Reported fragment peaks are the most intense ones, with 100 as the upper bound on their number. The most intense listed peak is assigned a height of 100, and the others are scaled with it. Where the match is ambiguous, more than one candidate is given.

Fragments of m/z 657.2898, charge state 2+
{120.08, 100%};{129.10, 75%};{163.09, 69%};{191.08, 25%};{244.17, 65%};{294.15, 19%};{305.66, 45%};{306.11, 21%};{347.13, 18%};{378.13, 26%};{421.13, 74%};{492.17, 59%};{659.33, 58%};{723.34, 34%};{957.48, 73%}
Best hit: (carb)-FDDAVVQSDM(ox)K - 90%
PTMs: carbamylation on the N-terminus and oxidation on M10 | Elemental formula: C54H84N14O22S | Bond coverage: 6 of 10 | From protein: Heat shock cognate 71 kDa protein (Hspa8, P63017) | Protein's organism: Mus musculus | Measured neutral mass: 1312.565 Da
Explained peaks: 120.08 [imm F], 129.10 [y1-H2O], 163.09 [a1], 191.08 [b1], 294.15 [y2], 306.11 [b2], 421.13 [b3], 492.17 [b4], 659.33 [y6-CH4SO], 723.34 [y6]

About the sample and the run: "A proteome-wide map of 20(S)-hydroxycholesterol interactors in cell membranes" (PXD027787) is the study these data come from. Organism: Mus musculus. Recorded for this sample: strain: NIH3T3; material: cell lysate; extract: biotinylated 20(S)-hydroxycholesterol probe pulldown. Protease: trypsin. Fragment ions were generated by HCD.